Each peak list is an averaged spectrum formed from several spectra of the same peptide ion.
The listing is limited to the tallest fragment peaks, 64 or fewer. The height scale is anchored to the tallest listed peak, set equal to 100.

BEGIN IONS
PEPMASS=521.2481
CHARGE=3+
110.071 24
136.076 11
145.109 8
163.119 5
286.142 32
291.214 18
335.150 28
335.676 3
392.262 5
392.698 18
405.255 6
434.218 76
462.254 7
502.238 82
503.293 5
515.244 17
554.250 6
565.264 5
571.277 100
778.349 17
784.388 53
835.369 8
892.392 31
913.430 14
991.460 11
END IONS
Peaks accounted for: 110.071 [H immonium]; 145.109 [whole tag]; 286.142 [y4++]; 335.150 [y2+]; 335.676 [y5++]; 392.698 [y7++]; 434.218 [y3+]; 502.238 [b3+]; 515.244 [prec-H2O+++]; 554.250 [y4-NH3+]; 571.277 [y4+]; 778.349 [b5+]; 784.388 [y7+]; 835.369 [b6+]; 892.392 [b7+]; 913.430 [y8+]; 991.460 [b8+]
Top candidate: (+144.10)-ENNFEGGVHVC(+57.02)R
Confidence: near certain, 99%
Modifications: an iTRAQ 4-plex tag on the N-terminus and carbamidomethylation on C11; Theoretical neutral mass: 1560.7225 Da; Bond coverage: 8 of 11; Order taken from the database: E1-N3, C11-R12

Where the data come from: The sample under study is from Plasmodium falciparum. MS/MS fragmentation: HCD.